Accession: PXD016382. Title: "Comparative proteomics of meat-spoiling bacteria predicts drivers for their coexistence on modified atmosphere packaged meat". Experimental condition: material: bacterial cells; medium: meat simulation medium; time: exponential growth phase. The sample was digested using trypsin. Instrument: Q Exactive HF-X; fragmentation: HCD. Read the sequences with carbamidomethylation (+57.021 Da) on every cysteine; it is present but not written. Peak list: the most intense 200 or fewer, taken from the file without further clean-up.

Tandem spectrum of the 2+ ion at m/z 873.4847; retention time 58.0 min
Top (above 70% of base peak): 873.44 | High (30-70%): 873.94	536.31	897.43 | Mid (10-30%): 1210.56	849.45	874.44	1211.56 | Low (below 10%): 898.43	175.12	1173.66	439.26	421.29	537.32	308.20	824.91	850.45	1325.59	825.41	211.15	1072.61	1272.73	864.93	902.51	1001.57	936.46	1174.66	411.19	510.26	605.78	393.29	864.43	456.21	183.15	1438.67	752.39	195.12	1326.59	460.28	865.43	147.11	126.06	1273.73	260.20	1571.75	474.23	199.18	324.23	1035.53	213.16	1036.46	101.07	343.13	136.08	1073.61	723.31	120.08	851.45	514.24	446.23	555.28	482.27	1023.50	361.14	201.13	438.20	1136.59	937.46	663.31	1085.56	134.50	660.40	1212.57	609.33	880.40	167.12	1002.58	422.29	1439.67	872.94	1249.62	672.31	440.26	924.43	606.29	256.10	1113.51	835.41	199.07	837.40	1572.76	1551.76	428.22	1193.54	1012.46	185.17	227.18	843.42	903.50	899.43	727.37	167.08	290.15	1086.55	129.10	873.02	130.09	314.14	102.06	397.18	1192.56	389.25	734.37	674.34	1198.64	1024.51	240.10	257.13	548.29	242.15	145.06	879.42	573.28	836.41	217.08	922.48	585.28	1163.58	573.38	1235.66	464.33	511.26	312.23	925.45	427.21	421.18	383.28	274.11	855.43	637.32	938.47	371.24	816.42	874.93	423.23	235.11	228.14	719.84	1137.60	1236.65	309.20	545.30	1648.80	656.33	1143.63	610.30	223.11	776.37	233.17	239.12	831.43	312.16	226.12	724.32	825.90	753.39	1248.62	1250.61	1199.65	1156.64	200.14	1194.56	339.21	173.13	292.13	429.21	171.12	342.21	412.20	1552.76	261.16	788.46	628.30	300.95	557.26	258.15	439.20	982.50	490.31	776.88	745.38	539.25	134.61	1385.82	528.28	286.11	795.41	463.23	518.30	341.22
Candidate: GSESLVTAVNQSIAEIK
Confidence in the match: 90%
Elemental formula: C74H128N20O28; Calculated mass: 1744.9207 Da; Mass error: +19.6 ppm; Bond coverage: 14 of 16; Order not shown by the fragments: G1-S2, S12-I13
Annotation:
mz,ion
1173.66,y11
1072.61,y10
1272.73,y12
902.51,y8
1001.57,y9
1174.66,y11+i
456.21,b5-H2O
460.28,y4
147.11,y1
1273.73,y12+i
260.20,y2
474.23,b5
101.07,Q immonium
343.13,b4-H2O
1073.61,y10+i
446.23,a5
555.28,b6-H2O
361.14,b4
660.40,y6
1002.58,y9+i
256.10,b3-H2O
903.50,y8+i
727.37,b8-H2O
129.10,y1-H2O
130.09,y1-NH3
102.06,E immonium
389.25,y3
674.34,b7
145.06,b2
274.11,b3
371.24,y3-H2O
656.33,b7-H2O
1156.64,y11-NH3
788.46,y7
745.38,b8
1385.82,y13
Another precursor seems to contribute: FLQPHEVAYLQQQVTTADEMLR, 3+, precursor 873.12. Ions: y1 175.12, b2 261.16, y4 548.29, y7 835.41, b7 851.45, b8 922.48, y8 936.46, y9 1035.53, b9 1085.56, y10 1163.58, b10 1198.64